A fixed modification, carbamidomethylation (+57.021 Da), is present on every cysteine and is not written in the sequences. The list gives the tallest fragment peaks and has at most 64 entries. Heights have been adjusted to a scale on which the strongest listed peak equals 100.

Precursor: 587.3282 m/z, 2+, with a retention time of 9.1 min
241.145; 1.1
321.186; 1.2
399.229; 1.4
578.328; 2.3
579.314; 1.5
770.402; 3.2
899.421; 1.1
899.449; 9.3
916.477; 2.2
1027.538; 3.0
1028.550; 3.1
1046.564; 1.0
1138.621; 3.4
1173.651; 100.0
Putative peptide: IERLEEEKK
Probability: 0.99
Intensity explained: 92%
Bonds covered: 5 of 8
Protein: UPF0335 protein BruAb1_1737 (BruAb1_1737, Q57BC9)
Position in protein: 24-32
Species: Brucella abortus
Measured neutral mass: 1172.642 Da
Marked peaks: b5(2+) at 321.186; b3 at 399.229; p-H2O(2+) at 578.328; b6 at 770.402; b7 at 899.449; b8 at 1027.538; b8 isotope at 1028.550; p at 1173.651

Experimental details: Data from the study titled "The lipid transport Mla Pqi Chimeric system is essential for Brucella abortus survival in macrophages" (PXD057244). Source species: Brucella abortus. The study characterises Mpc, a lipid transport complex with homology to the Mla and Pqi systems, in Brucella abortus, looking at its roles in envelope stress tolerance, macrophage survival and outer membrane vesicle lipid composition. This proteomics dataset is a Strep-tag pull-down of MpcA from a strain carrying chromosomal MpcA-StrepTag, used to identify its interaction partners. Sample details: material: cell lysate; extract: Strep-tag affinity pull-down of MpcA (MagStrep XT beads). Proteins were cut into peptides with trypsin. The peptides were measured on timsTOF Pro.